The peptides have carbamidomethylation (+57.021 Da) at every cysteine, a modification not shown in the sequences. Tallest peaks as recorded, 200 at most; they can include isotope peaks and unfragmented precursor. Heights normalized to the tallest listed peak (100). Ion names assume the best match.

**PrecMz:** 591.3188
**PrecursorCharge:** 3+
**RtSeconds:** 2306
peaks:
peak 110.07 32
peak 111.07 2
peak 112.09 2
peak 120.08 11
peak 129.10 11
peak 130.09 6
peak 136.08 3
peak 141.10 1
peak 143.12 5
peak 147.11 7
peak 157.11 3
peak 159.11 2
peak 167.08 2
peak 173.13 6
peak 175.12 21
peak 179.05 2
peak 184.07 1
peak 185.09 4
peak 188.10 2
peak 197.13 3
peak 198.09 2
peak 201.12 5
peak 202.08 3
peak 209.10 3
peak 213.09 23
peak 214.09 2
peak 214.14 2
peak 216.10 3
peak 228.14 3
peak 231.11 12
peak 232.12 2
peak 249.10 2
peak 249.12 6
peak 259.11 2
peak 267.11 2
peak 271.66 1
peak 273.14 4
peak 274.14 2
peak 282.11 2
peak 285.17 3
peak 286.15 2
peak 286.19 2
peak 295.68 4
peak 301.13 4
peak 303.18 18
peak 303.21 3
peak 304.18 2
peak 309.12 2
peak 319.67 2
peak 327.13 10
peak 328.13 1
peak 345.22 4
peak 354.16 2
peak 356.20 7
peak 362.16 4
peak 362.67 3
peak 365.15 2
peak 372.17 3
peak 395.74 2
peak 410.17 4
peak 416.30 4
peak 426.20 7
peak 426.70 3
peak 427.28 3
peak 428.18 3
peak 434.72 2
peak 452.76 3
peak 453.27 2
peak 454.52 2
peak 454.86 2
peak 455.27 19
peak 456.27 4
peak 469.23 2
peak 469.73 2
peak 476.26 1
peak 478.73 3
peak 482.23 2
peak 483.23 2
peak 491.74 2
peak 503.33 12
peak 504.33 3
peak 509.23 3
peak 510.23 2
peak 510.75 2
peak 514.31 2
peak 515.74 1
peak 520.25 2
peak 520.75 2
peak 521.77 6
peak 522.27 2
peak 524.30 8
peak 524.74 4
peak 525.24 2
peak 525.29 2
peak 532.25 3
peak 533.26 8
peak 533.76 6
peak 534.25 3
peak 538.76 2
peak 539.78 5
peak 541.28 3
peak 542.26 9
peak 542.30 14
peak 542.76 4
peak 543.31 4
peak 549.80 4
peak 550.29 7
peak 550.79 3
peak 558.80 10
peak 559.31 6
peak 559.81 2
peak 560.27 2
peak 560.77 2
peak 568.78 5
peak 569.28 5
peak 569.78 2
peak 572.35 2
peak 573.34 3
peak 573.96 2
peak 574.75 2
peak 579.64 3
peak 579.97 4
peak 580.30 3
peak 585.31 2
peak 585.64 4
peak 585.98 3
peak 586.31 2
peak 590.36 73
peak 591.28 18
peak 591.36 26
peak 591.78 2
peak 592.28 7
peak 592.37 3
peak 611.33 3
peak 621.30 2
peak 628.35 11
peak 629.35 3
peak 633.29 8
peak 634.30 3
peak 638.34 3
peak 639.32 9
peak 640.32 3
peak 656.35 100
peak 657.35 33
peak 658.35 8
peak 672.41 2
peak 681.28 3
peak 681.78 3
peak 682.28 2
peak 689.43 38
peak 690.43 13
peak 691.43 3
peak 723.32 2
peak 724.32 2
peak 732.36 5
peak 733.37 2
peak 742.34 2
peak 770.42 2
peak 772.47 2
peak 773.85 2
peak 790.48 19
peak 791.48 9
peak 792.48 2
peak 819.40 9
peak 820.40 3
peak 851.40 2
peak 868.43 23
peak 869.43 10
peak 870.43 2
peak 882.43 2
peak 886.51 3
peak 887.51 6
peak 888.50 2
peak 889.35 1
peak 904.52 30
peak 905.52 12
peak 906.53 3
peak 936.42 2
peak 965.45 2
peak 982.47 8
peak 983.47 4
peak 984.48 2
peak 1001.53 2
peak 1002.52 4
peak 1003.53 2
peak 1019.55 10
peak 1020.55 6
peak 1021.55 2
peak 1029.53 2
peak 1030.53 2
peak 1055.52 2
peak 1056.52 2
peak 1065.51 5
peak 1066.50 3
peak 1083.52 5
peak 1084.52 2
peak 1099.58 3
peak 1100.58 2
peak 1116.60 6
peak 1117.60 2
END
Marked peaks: [(112.09, "immonium R-NH3"), (157.11, "y1-H2O"), (173.13, "internal-TV-CO"), (175.12, "y1"), (184.07, "internal-SN-H2O"), (185.09, "internal-PD-CO"), (188.10, "internal-NT-CO"), (198.09, "internal-NT-H2O"), (201.12, "internal-TV"), (202.08, "internal-SN"), (213.09, "internal-PD"), (214.09, "internal-PD+i"), (216.10, "internal-NT"), (228.14, "b4(2+)"), (271.66, "b5(2+)"), (274.14, "internal-VSS"), (285.17, "b2"), (286.19, "y2-NH3"), (295.68, "y5(2+)"), (303.21, "y2"), (319.67, "b6-H2O(2+)"), (327.13, "internal-NPD"), (328.13, "internal-NPD+i"), (345.22, "y6(2+)"), (356.20, "b3"), (395.74, "y7(2+)"), (416.30, "y3"), (426.20, "b8-NH3(2+)"), (426.70, "b8-NH3(2+)+i"), (427.28, "a4"), (428.18, "internal-PDNT"), (434.72, "b8(2+)"), (452.76, "y8(2+)"), (453.27, "y8(2+)+i"), (455.27, "b4"), (456.27, "b4+i"), (483.23, "b9-NH3(2+)"), (491.74, "b9(2+)"), (503.33, "y4"), (504.33, "y4+i"), (514.31, "a5"), (524.30, "b5-H2O"), (525.29, "b5-H2O+i"), (533.26, "b10-H2O(2+)"), (533.76, "b10-H2O(2+)+i"), (534.25, "b10-H2O(2+)+2i"), (542.26, "b10(2+)"), (542.30, "b5"), (542.76, "b10(2+)+i"), (543.31, "b5+i"), (549.80, "y10-H2O(2+)"), (550.29, "y10-NH3(2+)"), (550.79, "y10-NH3(2+)+i"), (558.80, "y10(2+)"), (559.31, "y10(2+)+i"), (559.81, "y10(2+)+2i"), (572.35, "y5-H2O"), (573.34, "y5-NH3"), (585.31, "p-H2O(3+)"), (585.64, "p-NH3(3+)"), (585.98, "p-NH3(3+)+i"), (586.31, "p-NH3(3+)+2i"), (628.35, "a6"), (629.35, "a6+i"), (638.34, "b6-H2O"), (639.32, "b6-NH3"), (640.32, "b6-NH3+i"), (656.35, "b6"), (657.35, "b6+i"), (658.35, "b6+2i"), (672.41, "y6-NH3"), (689.43, "y6"), (690.43, "y6+i"), (691.43, "y6+2i"), (772.47, "y7-H2O"), (790.48, "y7"), (791.48, "y7+i"), (792.48, "y7+2i"), (851.40, "b8-NH3"), (868.43, "b8"), (869.43, "b8+i"), (870.43, "b8+2i"), (886.51, "y8-H2O"), (904.52, "y8"), (905.52, "y8+i"), (906.53, "y8+2i"), (965.45, "b9-NH3"), (982.47, "b9"), (983.47, "b9+i"), (1001.53, "y9-H2O"), (1002.52, "y9-NH3"), (1003.53, "y9-NH3+i"), (1019.55, "y9"), (1020.55, "y9+i"), (1055.52, "a10"), (1056.52, "a10+i"), (1065.51, "b10-H2O"), (1066.50, "b10-H2O+i"), (1083.52, "b10"), (1084.52, "b10+i"), (1099.58, "y10-NH3"), (1100.58, "y10-NH3+i"), (1116.60, "y10"), (1117.60, "y10+i")]
Candidates, best first:
1. RQAVSNPDNTVSSIKR: near certain, 99%
Explained intensity: 61%
Cleavages seen: 14 of 15
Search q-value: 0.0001
Organism: Dehalobacter restrictus
Neutral mass: 1770.935 Da
Stretches of unproven order: R1-Q2

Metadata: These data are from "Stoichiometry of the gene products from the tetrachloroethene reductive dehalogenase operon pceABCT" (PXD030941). The sample was taken from Dehalobacter restrictus. The peptides come from proteins digested with trypsin. Instrument = Orbitrap Exploris 480; fragmentation = HCD.